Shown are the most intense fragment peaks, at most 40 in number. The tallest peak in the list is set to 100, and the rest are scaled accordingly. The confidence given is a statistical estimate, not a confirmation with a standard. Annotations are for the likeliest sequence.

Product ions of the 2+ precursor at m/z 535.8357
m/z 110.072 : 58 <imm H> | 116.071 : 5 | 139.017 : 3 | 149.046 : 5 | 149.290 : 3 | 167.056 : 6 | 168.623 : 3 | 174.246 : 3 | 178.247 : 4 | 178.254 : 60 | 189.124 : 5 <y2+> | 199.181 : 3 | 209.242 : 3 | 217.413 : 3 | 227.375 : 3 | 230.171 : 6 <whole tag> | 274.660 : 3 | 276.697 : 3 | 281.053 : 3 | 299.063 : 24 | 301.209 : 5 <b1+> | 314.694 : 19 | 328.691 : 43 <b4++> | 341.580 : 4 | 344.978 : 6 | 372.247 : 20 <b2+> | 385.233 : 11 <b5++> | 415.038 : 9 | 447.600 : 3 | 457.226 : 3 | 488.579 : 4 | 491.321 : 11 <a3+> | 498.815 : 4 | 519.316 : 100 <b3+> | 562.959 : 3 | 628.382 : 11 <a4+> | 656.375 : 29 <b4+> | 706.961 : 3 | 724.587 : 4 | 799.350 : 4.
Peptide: [+229.1629]-AAFHLLGL
P(correct): 95%
Competing matches: none
Mods: a TMT 6/10/11-plex tag on the N-terminus
Formula: C49[13C]4H84N11[15N]O11
Calculated mass: 1069.6487 Da
Matched intensity: 60%
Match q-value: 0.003
From protein: Ribosome-binding ATPase YchF (ychF, B8G0J5)
Organism: Desulfitobacterium hafniense
Termini: one end was not made by the enzyme

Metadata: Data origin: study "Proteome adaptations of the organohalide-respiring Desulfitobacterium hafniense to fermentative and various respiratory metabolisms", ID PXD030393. Sample species: Desulfitobacterium hafniense DCB-2. Experimental condition: strain: DCB-2; material: cells; extract: OFF-Gel peptide fraction; fraction: 09. The sample was digested using trypsin. Instrument: Orbitrap Fusion Lumos, HCD.